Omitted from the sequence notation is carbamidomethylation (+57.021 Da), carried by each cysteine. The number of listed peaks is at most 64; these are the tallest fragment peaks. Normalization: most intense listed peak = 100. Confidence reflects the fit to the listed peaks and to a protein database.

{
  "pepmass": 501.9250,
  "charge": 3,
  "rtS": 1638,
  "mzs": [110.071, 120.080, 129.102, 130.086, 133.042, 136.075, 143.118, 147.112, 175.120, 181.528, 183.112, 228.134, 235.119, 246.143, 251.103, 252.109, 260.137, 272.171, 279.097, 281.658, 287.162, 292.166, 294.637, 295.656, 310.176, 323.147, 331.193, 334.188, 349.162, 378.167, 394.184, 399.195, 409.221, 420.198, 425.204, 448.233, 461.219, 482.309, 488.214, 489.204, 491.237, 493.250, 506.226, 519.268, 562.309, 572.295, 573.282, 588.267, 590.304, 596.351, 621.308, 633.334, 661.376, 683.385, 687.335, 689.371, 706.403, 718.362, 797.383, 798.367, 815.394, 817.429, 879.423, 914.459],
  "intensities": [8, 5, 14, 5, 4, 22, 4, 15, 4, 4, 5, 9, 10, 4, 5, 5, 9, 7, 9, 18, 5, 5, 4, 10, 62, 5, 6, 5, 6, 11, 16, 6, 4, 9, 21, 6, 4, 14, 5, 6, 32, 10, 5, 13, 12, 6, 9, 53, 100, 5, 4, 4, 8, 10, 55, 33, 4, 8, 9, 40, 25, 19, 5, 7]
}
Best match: VPHNAAVQVYDYK
Estimated confidence: 99%
Modifications: none
Chemical formula: C69H102N18O20
Calculated monoisotopic mass: 1502.7518 Da
Mass error: +0.9 ppm
Intensity explained: 84%
Backbone bonds with an ion: 10 of 12
Precursor neutral mass: 1502.753 Da
Order taken from the database: V1-H3
Assigned peaks:
590.304: b6
310.176: y2
687.335: y5
588.267: y4
798.367: y6-NH3
689.371: b7
491.237: internal-PHNAA
815.394: y6
136.075: imm(Y)
425.204: y3
817.429: b8
394.184: internal-HNAA
147.112: y1
129.102: y1-H2O
519.268: b5
562.309: a6
378.167: internal-VYD
493.250: y8++
295.656: b6++
235.119: internal-PH
260.137: b5++
228.134: internal-VQ
279.097: internal-YD
797.383: y6-H2O
420.198: internal-PHNA
573.282: b6-NH3
110.071: imm(H)
661.376: a7
914.459: y7
399.195: y6-H2O++
572.295: b6-H2O
349.162: internal-PHN
448.233: b4
323.147: internal-HNA
292.166: y2-H2O
334.188: b3
506.226: internal-QVYD
252.109: internal-HN
251.103: internal-YD-CO
130.086: y1-NH3
409.221: b8++
294.637: y4++

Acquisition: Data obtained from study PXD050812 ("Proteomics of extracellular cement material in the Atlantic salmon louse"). Species sampled: Lepeophtheirus salmonis. Experimental condition: material: cement (egg string material); time: adult female; extract: SDS-PAGE gel band at 100 kDa. Cleavage enzyme: trypsin. Fragmentation by HCD; spectra measured on Orbitrap Eclipse.